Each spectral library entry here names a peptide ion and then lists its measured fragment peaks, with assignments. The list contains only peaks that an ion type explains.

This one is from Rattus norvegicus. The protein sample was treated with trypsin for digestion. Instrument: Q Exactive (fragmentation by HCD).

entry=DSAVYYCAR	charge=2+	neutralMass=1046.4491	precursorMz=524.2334
# Ion m/z	int	assignment
143.118	12	int(AV-CO)
158.092	5	y1-NH3
171.113	7	int(AV)
175.071	10	a2
175.119	35	y1
185.055	32	b2-H2O
203.066	12	b2
256.092	50	b3-H2O
274.103	21	b3
495.204	7	y4-NH3
512.229	36	y4
675.290	100	y5
774.358	36	y6
845.391	19	y7
Certainty: 0.99

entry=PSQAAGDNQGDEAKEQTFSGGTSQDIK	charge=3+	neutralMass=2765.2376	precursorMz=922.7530
# Ion m/z	int	assignment
147.112	30	y1
157.097	32	a2
185.092	12	b2
216.097	14	int(SQ)
260.196	86	y2
287.133	10	int(SQA)
295.139	71	b3-H2O
313.149	71	b3
375.222	13	y3
384.187	58	b4
438.201	9	b5-NH3
455.224	25	b5
590.313	32	y5
627.271	37	b7
748.378	30	y7
805.399	58	y8
869.378	12	b9
892.434	100	y9
949.442	29	y18++
1070.495	35	y20++
1070.994	61	y20++ isotope
1140.550	68	y11
1147.509	9	y22-H2O++
1156.519	52	y22++
1192.040	54	y23++
1227.558	54	y24++
1251.576	23	y12-NH3
1268.611	32	y12
1335.094	29	y26++
1380.620	11	y13-NH3
1397.634	52	y13
Certainty: 0.99

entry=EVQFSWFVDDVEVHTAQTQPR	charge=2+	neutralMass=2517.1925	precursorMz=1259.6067
# Ion m/z	int	assignment
159.092	9	imm W
201.123	12	a2
211.107	14	b2-H2O
228.134	10	int(VQ)
229.119	9	b2
248.137	8	int(QF-CO)
272.170	39	y2
274.119	13	int(SW)
276.133	12	int(QF)
339.165	53	b3-H2O
357.176	55	b3
421.187	11	int(FSW)
477.195	11	int(FVDD)
486.228	10	b4-H2O
501.282	11	y4
504.242	11	b4
573.265	11	b5-H2O
629.331	13	y5
700.373	41	y6
777.363	14	b6
801.412	55	y7
938.479	100	y8
1037.552	49	y9
1166.598	73	y10
1250.600	13	parent-H2O++
1265.647	73	y11
1380.694	60	y12
1495.715	79	y13
1594.791	60	y14
1741.835	68	y15
1742.845	88	y15 isotope
1927.895	26	y16
2014.957	31	y17
2015.957	42	y17 isotope
Certainty: 0.99

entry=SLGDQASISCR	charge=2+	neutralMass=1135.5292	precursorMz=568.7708
# Ion m/z	int	assignment
158.092	2	y1-NH3
173.055	3	int(GD)
173.128	100	a2
175.118	15	y1
201.122	25	b2
244.092	5	int(DQ)
258.144	6	b3
278.127	2	y2
301.113	7	int(GDQ)
348.129	2	y3-NH3
365.157	15	y3
373.682	5	y7-H2O++
478.241	11	y4
565.274	38	y5
636.311	44	y6
747.342	12	y7-NH3
764.368	32	y7
879.390	14	y8
918.403	5	y9-H2O
936.416	91	y9
Certainty: 0.99